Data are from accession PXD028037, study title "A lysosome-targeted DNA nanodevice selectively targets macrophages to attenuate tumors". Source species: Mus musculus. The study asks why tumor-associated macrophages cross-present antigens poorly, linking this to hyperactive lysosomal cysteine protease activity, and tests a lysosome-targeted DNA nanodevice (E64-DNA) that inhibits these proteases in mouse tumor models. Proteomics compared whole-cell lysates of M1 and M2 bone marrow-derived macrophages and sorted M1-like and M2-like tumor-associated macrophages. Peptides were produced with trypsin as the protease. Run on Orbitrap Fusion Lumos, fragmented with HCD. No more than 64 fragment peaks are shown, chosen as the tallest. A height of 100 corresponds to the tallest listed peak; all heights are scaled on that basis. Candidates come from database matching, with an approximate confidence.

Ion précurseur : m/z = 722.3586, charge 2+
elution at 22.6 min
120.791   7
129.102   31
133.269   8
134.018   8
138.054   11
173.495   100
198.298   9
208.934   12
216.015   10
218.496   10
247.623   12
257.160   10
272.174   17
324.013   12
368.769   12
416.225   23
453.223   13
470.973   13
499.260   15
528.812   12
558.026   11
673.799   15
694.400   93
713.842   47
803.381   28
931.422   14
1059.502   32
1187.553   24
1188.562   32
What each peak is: {"257.160": "b2", "272.174": "y2", "416.225": "y4", "713.842": "precursor-NH3(2+)", "803.381": "y8", "931.422": "y9", "1059.502": "y10", "1187.553": "y11", "1188.562": "y11 iso1"}
Plausible peptides: {"KQQQQSGGWGSPR": 0.99}
Modifications: none
Calculated monoisotopic mass: 1442.7015 Da
Explained intensity: 36%
Cleavages seen: 6 of 12
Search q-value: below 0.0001
Measured neutral mass: 1442.703 Da
Stretches of unproven order: K1-Q2, S6-W9, G10-S11, P12-R13